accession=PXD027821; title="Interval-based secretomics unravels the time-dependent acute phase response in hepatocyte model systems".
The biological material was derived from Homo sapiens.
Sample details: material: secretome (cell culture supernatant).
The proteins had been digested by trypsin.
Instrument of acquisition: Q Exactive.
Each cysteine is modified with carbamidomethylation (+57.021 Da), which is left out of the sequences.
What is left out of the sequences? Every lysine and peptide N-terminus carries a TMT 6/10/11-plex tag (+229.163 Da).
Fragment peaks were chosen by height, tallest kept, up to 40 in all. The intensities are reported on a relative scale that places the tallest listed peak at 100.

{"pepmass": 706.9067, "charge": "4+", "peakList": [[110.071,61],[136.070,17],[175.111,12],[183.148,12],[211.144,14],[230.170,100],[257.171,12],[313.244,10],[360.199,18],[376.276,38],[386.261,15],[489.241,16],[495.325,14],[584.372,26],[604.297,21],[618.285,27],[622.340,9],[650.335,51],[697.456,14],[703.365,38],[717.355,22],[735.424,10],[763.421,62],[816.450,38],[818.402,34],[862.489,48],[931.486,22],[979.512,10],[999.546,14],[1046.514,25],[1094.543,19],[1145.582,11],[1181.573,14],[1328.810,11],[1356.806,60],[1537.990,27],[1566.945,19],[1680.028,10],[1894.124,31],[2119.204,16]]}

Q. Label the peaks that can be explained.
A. y(3) +GQR 360.199, y(4) +E 489.241, y(5) +E 618.285, y(6) +V 717.355, y(7) +T 818.402, y(8) +L 931.486, y(9) +D 1046.514, y(10) +V 1145.582, b(4) 650.335, b(5) +L 763.421, b(6) +V 862.489, b(7) +H 999.546, b(8) +K 1356.806, b(10) +PL 1566.945, b(11) +L 1680.028, b(13) +VD 1894.124, a(4) 622.340, a(5) 735.424, a(8) 1328.810, internal PL-CO 183.148, internal PL 211.144, internal HK 495.325, Imm-H 110.071, cleaved tag 230.170

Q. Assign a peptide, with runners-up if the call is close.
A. SFGELVHKPLLVDLTVEEGQR
Conf.: 99%

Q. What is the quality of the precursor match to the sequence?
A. Since the calculated m/z is 706.9048, the error works out to +2.7 ppm.

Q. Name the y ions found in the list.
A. y3, y4, y5, y6, y7, y8, y9 and y10.

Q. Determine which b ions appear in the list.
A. b4, b5, b6, b7, b8, b10, b11 and b13.

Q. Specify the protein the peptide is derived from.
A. Mitogen-activated protein kinase kinase kinase kinase 4 (MAP4K4, O95819), residues 1063 to 1083.